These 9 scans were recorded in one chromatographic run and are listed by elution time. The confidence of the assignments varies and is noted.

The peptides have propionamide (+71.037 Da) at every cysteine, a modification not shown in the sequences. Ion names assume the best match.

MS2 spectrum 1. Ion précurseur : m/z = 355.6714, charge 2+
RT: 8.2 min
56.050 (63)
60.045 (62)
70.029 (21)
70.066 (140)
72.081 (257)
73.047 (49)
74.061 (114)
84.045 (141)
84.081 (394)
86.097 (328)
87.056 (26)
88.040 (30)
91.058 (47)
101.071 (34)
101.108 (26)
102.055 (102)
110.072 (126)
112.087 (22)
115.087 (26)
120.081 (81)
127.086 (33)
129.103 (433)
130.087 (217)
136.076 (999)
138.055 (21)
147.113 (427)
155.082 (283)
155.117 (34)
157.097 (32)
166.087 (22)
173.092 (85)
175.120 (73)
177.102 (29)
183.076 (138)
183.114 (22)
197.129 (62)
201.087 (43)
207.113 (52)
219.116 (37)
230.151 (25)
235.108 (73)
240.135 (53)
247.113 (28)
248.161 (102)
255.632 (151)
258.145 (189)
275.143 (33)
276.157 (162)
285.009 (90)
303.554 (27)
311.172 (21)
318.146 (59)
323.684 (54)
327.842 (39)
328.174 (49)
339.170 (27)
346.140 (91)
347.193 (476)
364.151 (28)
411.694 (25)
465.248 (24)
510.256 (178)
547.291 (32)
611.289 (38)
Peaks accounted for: no ion series assigned
Candidates: no confident match

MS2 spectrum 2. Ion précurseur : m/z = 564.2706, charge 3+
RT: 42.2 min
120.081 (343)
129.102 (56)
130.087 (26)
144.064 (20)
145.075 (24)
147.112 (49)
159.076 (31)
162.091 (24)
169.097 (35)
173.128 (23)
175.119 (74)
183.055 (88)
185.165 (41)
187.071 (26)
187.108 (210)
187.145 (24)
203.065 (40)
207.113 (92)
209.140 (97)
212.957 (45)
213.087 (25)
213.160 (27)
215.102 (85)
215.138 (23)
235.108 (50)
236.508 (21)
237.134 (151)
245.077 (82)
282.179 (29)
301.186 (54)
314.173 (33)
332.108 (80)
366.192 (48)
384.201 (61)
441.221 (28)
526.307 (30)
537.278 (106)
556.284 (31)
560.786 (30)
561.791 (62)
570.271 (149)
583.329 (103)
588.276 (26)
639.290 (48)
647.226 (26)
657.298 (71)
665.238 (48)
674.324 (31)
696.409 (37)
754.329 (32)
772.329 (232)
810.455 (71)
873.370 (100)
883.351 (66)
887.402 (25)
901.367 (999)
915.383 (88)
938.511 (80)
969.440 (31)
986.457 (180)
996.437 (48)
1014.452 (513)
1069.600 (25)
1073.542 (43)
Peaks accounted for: no ion series assigned
Candidates: none found

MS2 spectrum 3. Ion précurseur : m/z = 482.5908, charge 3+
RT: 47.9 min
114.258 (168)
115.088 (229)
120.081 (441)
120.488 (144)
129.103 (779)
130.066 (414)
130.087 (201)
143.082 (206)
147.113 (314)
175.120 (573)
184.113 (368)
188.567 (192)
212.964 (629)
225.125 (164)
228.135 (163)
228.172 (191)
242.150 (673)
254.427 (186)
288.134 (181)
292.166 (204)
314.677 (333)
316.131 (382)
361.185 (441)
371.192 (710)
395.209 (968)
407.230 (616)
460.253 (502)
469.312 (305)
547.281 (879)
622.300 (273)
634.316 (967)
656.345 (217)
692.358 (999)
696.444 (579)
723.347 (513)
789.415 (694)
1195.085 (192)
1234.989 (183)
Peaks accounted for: no ion series assigned
Candidates: unidentified

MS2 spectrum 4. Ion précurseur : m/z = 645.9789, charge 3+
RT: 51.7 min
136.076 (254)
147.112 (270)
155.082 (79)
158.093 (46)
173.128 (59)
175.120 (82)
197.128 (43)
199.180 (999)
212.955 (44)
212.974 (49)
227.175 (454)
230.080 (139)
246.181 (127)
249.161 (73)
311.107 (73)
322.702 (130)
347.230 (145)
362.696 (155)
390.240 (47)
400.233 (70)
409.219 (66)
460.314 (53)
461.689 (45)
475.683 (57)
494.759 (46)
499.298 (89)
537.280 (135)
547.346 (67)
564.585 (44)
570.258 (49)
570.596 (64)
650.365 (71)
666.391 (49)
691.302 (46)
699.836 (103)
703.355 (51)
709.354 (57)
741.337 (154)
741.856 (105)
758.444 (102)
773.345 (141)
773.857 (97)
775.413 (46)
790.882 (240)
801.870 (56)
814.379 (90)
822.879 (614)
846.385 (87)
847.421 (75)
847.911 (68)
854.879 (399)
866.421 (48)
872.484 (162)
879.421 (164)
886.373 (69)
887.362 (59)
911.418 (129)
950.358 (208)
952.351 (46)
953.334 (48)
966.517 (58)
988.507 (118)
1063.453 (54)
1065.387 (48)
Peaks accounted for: no ion series assigned
Candidates: no confident match

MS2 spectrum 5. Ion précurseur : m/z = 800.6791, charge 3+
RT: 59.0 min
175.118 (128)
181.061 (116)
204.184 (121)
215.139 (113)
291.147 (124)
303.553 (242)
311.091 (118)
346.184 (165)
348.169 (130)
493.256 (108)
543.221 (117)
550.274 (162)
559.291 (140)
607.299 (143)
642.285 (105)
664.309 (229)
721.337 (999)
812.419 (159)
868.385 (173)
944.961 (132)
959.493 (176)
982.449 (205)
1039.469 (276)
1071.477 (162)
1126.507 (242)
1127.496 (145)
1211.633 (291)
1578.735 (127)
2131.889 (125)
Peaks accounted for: no ion series assigned
Candidates: unidentified

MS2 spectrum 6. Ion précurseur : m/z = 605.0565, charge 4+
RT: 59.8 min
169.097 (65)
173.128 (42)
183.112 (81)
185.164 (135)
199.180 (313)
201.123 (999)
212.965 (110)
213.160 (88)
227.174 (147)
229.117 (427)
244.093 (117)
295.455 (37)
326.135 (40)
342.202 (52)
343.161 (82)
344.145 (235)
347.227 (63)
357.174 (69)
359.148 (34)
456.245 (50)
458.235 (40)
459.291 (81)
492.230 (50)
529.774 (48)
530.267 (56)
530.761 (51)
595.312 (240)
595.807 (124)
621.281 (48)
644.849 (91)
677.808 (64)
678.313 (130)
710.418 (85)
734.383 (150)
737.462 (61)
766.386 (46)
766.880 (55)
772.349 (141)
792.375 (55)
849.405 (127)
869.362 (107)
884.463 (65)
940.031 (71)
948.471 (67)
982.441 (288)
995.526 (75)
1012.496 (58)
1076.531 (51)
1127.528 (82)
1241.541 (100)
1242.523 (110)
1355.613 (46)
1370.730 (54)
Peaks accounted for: no ion series assigned
Candidates: unassigned

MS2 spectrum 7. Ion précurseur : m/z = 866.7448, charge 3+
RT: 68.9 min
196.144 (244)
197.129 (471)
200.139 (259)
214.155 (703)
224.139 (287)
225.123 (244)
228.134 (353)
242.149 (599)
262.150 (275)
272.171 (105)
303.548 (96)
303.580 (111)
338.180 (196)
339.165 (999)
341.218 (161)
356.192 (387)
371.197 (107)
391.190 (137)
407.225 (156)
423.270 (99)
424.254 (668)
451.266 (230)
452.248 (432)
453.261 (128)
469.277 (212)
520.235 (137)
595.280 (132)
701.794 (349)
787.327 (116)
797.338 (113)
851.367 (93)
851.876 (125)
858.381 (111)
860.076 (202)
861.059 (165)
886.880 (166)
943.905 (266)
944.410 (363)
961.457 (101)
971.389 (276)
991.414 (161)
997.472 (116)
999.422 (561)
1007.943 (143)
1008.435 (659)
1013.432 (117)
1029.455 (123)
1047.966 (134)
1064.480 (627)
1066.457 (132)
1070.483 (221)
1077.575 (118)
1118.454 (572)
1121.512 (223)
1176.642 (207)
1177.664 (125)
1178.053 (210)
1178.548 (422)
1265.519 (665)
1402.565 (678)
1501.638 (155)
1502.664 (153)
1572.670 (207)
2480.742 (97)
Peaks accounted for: no ion series assigned
Candidates: unassigned

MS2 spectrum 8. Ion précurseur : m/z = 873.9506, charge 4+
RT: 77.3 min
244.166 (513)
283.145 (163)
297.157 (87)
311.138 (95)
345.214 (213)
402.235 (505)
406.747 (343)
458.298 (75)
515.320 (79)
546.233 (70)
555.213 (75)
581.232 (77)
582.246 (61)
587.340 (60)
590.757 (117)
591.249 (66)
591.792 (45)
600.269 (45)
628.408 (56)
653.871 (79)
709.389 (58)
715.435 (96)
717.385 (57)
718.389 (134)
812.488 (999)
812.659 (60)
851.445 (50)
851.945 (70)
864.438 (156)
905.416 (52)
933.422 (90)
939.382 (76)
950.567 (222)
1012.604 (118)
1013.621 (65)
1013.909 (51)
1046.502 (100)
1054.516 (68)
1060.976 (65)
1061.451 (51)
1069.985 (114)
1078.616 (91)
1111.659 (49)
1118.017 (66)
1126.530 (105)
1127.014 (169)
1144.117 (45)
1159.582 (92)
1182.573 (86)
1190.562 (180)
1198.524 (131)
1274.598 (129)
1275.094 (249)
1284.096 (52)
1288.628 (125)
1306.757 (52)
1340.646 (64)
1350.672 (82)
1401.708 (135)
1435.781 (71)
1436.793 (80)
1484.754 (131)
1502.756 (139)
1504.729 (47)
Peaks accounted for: no ion series assigned
Candidates: no confident match
Several fragments fit a peptide of similar m/z: FYEDLQHLLEITPK, 2+, precursor 873.46. Ions: 244.17 (y2), 311.14 (b2), 345.21 (y3), 458.30 (y4), 555.21 (b4), 587.34 (y5), 950.57 (y8), 1159.58 (b9), 1288.63 (b10), 1401.71 (b11), 1435.78 (y12), 1502.76 (b12)

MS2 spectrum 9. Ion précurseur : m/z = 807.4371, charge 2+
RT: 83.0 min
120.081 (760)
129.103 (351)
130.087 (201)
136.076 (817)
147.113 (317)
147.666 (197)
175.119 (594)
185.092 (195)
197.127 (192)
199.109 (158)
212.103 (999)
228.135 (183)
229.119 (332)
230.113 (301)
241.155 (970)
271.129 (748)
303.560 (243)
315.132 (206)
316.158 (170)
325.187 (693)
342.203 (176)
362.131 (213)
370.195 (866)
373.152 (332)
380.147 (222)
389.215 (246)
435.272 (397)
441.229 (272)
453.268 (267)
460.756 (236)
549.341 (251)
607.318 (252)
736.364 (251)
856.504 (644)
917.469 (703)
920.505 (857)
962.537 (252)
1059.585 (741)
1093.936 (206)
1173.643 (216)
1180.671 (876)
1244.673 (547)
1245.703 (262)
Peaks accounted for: no ion series assigned
Candidates: no peptide assigned

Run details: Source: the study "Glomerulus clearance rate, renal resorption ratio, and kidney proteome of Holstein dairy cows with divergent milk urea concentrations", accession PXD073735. This sample is of Bos taurus origin. The study asks why Holstein dairy cows with high milk urea concentrations have lower renal clearance of urea, uric acid and creatinine. It compares renal clearance and the kidney cortex and medulla proteome of 9 high-milk-urea cows with 9 low-milk-urea cows kept on the same diet. The proteins were cleaved with trypsin. MS/MS acquired on Q Exactive HF.